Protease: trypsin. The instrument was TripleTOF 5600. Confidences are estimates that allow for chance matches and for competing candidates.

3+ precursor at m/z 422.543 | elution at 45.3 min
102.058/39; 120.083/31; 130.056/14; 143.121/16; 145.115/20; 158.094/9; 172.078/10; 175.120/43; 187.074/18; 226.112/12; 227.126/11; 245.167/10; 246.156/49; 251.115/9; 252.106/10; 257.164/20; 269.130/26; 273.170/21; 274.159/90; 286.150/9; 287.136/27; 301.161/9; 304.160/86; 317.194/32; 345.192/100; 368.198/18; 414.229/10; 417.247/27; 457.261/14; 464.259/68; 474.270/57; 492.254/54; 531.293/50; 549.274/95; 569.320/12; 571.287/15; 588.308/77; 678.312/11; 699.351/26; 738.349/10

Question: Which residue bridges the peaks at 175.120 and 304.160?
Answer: Subtraction gives 129.040, which matches the residue mass of glutamate (E) (129.043).

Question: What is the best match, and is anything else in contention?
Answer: (itraq4)-EAFGEGGGIER (confidence 99%)

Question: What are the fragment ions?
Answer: 120.083 Imm-F; 158.094 y1-NH3; 175.120 y1; 246.156 a1; 286.150 y2-H2O; 287.136 y2-NH3; 304.160 y2; 317.194 a2; 345.192 b2; 417.247 y3; 464.259 a3; 474.270 y4; 492.254 b3; 531.293 y5; 549.274 b4; 571.287 y6-NH3; 588.308 y6; 678.312 b5; 699.351 y7-H2O

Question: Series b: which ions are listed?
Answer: b2, b3, b4 and b5.